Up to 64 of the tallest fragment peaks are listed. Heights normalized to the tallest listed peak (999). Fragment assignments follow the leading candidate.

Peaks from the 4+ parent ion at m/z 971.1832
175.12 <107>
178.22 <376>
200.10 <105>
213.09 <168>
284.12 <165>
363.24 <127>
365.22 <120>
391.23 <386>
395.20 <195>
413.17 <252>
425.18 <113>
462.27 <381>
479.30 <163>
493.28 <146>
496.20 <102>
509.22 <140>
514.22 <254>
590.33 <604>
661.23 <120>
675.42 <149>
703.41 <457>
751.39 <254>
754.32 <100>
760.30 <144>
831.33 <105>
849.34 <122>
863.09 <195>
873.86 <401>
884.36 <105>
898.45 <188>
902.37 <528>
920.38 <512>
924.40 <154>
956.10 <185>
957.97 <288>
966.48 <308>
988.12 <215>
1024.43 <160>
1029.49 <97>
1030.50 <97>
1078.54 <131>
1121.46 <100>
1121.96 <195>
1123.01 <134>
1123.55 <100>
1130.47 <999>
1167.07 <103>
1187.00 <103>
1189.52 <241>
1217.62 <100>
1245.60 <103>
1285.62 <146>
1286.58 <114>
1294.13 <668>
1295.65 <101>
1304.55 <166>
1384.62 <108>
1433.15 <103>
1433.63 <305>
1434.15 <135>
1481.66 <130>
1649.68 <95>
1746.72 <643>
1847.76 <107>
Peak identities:
175.12,y1 +R
395.20,y3 +GY
751.39,y7
898.45,y8 +F
1029.49,y9 +M
1189.52,y10 +C(cam)
1304.55,y11 +D
1649.68,y14 +SEE
1746.72,y15 +P
873.86,y15²⁺
1847.76,y16 +T
924.40,y16²⁺
1024.43,y18²⁺ +AE
1130.47,y20²⁺ +PD
1187.00,y21²⁺ +L
1286.58,y23²⁺ +AQ
1384.62,y25²⁺ +PV
1433.15,y26²⁺ +P
1481.66,y27²⁺ +P
988.12,y27³⁺
849.34,b9
920.38,b10 +A
1121.46,y20-H2O²⁺
1121.96,y20-NH3²⁺
661.23,b7-H2O
760.30,b8-H2O
831.33,b9-H2O
902.37,b10-H2O
200.10,int. AQ
213.09,int. PD
284.12,int. PDA
365.22,int. PPVA
391.23,int. PPPV
413.17,int. PDAE
462.27,int. PPPVA
493.28,int. PPVAQ
514.22,int. PDAET
590.33,int. PPPVAQ
Peptide matches:
1) C(cam)SGTEGSVAAPPPVAQLPDAETPSEEDC(cam)MFGNGKGYR: confident, 99%
PTMs: carbamidomethylation on C1 and carbamidomethylation on C28 | Theoretical neutral mass: 3880.6979 Da | Intensity explained: 65% | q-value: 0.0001 | Source protein: Plasminogen (PLG, P12545) | Organism: Macaca mulatta

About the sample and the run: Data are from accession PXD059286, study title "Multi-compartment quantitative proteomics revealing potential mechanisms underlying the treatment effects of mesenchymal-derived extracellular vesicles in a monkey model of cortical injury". Sample from Macaca mulatta. Conditions of this sample: material: depleted plasma; health: cortical injury of primary motor cortex; time: 14 days after injury (before second infusion). Proteins were digested with trypsin. Run on Orbitrap Fusion Lumos, fragmented with HCD.